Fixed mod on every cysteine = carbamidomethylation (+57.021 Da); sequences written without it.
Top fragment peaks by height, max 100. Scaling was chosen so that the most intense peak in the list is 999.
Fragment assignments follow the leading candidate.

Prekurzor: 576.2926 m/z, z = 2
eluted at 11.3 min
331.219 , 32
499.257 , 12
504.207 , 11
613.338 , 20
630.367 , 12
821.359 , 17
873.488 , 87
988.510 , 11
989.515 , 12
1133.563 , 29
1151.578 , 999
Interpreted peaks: 331.219 = y(2); 630.367 = y(5); 873.488 = y(8); 988.510 = y(9); 821.359 = b(8); 613.338 = y(5)-NH3; 504.207 = b(5)-H2O; 1151.578 = prec; 989.515 = y(9) 13C
Candidate: YDGSVIADRR
Certainty: very likely, 90%
Calculated monoisotopic mass: 1150.5731 Da; Precursor error: -2.1 ppm; Explained intensity: 97%; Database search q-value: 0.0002; Species: Akkermansia muciniphila; Peptide ends: one end was not made by the enzyme; Stretches of unproven order: G3-V5, I6-D8

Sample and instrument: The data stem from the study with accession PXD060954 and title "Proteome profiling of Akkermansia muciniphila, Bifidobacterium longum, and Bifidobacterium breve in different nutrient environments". Sampled organism(s): Akkermansia muciniphila ATCC BAA-835. Conditions of this sample: strain: ATCC BAA-835; treatment: monoculture; medium: BHI base medium; material: cell pellet; time: 24 h. enzyme=trypsin. The data come from timsTOF Pro.